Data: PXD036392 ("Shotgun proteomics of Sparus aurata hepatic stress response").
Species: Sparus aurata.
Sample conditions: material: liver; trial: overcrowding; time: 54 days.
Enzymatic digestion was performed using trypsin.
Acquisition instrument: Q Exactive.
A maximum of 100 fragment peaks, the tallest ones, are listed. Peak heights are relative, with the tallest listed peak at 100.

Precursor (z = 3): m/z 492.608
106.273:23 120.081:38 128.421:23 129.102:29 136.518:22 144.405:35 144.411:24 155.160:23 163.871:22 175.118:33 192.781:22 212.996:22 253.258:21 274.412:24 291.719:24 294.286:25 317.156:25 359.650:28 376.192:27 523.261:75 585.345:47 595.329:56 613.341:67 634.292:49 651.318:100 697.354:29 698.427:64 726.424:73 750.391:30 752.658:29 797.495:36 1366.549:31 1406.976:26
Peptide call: RGLGAGTLVQFSNR (strong, 90%)
Mods: none
Calculated monoisotopic mass: 1474.8005 Da
Share of listed intensity explained: 57%
From protein: Soluble scavenger receptor cysteine-rich domain-containing protein SSC5D (LOC115573554, A0A671VY82)
Protein positions: 1188-1201
Species: Sparus aurata
Residues the ladder does not order: R1-T7, S12-N13
Fragment matches:
F immonium 120.08
y1 175.12
y5-H2O++ 317.16
y3 376.19
y4 523.26
a7 585.35
b7-H2O 595.33
b7 613.34
y5-NH3 634.29
y5 651.32
a8 698.43
b8 726.42
y6 750.39